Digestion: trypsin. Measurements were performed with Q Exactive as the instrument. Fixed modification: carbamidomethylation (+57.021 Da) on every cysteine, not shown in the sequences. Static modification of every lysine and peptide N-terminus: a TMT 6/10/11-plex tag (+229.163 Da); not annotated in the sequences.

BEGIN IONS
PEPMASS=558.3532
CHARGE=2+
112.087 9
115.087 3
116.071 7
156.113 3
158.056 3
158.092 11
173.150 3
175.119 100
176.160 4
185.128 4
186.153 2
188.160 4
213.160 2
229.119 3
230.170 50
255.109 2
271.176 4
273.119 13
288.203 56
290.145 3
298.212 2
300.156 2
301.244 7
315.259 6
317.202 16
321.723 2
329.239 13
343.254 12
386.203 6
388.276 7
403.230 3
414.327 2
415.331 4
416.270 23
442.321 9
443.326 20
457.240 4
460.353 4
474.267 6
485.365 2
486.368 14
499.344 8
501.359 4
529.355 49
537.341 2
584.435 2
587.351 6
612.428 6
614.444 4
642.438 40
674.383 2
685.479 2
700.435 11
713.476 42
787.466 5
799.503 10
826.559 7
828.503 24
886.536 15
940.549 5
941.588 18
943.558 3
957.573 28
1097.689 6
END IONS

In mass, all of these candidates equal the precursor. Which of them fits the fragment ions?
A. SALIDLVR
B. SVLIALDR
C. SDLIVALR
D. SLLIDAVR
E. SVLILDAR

(B)
b and y ions matched in the spectrum: 4 for A, 14 for B, 6 for C, 4 for D and 10 for E.

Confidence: 0.99
What each peak is: imm. R-17 at 112.087, y1-17 at 158.092, y1 at 175.119, internal IA at 185.128, internal VL at 213.160, internal LD at 229.119, whole tag at 230.170, y2-17 at 273.119, y2 at 290.145, internal LIA at 298.212, internal ALD at 300.156, b1 at 317.202, y3-17 at 386.203, a2 at 388.276, y3 at 403.230, b2 at 416.270, y4-17 at 457.240, y4 at 474.267, a3 at 501.359, b3 at 529.355, y5 at 587.351, a4 at 614.444, b4 at 642.438, a5 at 685.479, y6 at 700.435, b5 at 713.476, y7 at 799.503, b6 at 826.559, b7 at 941.588